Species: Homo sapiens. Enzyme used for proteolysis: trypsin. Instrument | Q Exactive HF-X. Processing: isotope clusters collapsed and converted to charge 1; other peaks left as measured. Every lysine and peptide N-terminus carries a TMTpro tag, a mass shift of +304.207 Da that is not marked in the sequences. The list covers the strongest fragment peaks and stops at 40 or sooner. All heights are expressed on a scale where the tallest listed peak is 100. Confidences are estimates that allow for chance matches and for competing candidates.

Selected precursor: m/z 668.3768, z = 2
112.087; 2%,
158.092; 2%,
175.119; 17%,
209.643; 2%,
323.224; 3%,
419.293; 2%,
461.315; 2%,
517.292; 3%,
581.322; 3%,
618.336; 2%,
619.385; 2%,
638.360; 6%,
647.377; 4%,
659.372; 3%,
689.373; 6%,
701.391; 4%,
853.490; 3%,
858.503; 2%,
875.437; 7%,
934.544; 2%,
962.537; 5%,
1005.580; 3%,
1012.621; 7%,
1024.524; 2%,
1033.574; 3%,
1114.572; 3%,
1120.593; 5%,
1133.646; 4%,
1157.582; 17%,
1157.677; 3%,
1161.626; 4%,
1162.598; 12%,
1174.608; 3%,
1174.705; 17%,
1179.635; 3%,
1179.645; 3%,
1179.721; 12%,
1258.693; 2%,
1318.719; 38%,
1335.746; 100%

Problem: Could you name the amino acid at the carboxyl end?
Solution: Arginine (R)

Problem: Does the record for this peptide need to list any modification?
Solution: No.

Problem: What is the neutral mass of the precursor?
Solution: Neutral mass = 2 × (m/z − 1.00728) = 1334.739 Da.

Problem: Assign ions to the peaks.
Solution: 175.119 = y1 +R | 618.336 = y5 | 689.373 = y6 +A | 875.437 = y8 +GE | 461.315 = b1 +R | 647.377 = b3 +GE | 962.537 = b6 +APF | 1033.574 = b7 +A | 517.292 = b7(2+) | 1161.626 = b8 +Q | 581.322 = b8(2+) | 158.092 = y1-NH3 | 701.391 = b4-NH3 | 619.385 = a3 | 934.544 = a6 | 1005.580 = a7 | 1133.646 = a8 | 659.372 = p-H2O(2+) | 1335.746 = p | 112.087 = imm(R-NH3)

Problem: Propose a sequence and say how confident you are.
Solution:
* RGEAPFAQR: 0.99